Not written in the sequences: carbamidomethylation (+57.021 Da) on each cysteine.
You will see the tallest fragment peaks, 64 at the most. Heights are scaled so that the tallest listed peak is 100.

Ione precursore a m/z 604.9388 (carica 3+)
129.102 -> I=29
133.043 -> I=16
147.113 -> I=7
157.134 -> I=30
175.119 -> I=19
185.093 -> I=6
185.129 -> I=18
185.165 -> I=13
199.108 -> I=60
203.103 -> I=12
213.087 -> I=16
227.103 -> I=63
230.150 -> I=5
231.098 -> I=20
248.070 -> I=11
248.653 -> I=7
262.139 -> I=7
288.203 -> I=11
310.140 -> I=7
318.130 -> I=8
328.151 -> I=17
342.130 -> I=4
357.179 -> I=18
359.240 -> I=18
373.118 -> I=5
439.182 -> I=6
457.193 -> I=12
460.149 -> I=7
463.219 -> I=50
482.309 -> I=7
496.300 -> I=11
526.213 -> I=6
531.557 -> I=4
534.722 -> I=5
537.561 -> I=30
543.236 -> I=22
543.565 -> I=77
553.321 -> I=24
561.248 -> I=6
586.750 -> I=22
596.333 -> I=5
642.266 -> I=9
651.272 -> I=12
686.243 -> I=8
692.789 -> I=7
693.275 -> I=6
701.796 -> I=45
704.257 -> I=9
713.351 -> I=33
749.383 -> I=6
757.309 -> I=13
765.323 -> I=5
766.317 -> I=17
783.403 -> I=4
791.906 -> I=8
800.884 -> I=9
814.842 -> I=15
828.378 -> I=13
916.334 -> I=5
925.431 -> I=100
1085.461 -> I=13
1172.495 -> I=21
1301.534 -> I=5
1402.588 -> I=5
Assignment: LAPETESCPDCGHALR
Confidence: 99%
Modifications: only the fixed ones
Error: +0.8 ppm
Cleavages seen: 14 of 15
From protein: IS66-like element ISPlu20 family transposase (GPY51_24285, A0A6L9JR16)
Precursor neutral mass: 1811.795 Da
Residues whose order the peaks leave open: L1-A2
What each peak is: 133.043 imm C(cam) | 157.134 a2 | 175.119 y1 | 185.093 int(PD-CO) | 185.129 b2 | 199.108 int(PE-CO) | 203.103 int(ET-CO) | 213.087 int(PD) | 227.103 int(PE) | 231.098 int(ET) | 248.070 int(SC) | 248.653 y4^2+ | 288.203 y2 | 310.140 int(PET-H2O) | 318.130 int(TES) | 328.151 int(PET) | 357.179 y6^2+ | 359.240 y3 | 373.118 int(CPD) | 457.193 int(PETE) | 460.149 int(SCPD) | 463.219 y8^2+ | 496.300 y4 | 534.722 y9-NH3^2+ | 543.236 y9^2+ | 543.565 y14^3+ | 553.321 y5 | 586.750 y10^2+ | 642.266 y11-H2O^2+ | 651.272 y11^2+ | 692.789 y12-H2O^2+ | 701.796 y12^2+ | 704.257 int(PETESC) | 713.351 y6 | 757.309 y13-H2O^2+ | 766.317 y13^2+ | 814.842 y14^2+ | 828.378 y7 | 925.431 y8 | 1085.461 y9 | 1172.495 y10 | 1301.534 y11 | 1402.588 y12

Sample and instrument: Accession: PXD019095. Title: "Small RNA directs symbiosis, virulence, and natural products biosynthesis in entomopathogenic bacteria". Sample organism: Photorhabdus laumondii. Proteolytic enzyme: trypsin. Instrument used: Q Exactive.